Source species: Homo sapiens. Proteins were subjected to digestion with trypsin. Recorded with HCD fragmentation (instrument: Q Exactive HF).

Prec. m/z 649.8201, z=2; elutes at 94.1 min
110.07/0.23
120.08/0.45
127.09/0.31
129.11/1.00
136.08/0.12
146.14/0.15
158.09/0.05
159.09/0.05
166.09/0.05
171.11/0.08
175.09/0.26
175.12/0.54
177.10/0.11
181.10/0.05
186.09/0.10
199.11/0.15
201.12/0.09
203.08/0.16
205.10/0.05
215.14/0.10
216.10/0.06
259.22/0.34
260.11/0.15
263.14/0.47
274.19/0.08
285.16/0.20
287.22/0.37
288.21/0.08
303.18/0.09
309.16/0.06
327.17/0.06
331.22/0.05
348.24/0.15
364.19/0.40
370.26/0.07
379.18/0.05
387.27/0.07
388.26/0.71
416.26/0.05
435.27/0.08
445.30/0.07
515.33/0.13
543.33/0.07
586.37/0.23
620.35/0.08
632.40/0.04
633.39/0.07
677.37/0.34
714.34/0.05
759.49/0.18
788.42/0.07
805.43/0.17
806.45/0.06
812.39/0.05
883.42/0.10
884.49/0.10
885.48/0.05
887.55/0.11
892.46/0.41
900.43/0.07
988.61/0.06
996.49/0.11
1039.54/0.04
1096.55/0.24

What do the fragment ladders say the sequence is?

Precursor: m/z 649.8201; charge: 2+; neutral mass: 1297.626 Da.

y ions read from the C-terminal end; the starting point is water plus a proton (19.018):
y1 175.12: +156.10 = R
y2 288.21: +113.09 = L/I
y3 435.27: +147.06 = F
y5 620.35: +185.08 = tentatively A + N, or G + Q, order unknown
y6 677.37: +57.02 = G
y7 805.43: +128.06 = Q
y8 892.46: +87.03 = S
y9 1039.54: +147.08 = F
y10 1096.55: +57.01 = G
From the last y ion to the intact peptide (MH+): 202.08 = tentatively A + M, or T + T, order unknown

b ladder as read from the N-terminus, with a proton (1.007) as the base:
b2 203.08: +202.07 = tentatively A + M, or D + S, order unknown
b3 260.11: +57.03 = G

From these steps alone: <gap 202.07>GFSQG<gap 185.08>FLR. L = Leu or Ile.

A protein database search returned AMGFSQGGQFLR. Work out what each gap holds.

The gap of 202.07 is AM, calculated 202.078.
The gap of 185.08 is GQ, calculated 185.080.
The peptide's calculated mass is 1297.624 Da.

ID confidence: 99%
Ions assigned: Imm-F (120.08), y1-17 (158.09), a2 (175.09), y1 (175.12), b2 (203.08), b3 (260.11), y2 (288.21), y3 (435.27), y5 (620.35), y6 (677.37), y7 (805.43), y8 (892.46), y9 (1039.54), y10 (1096.55)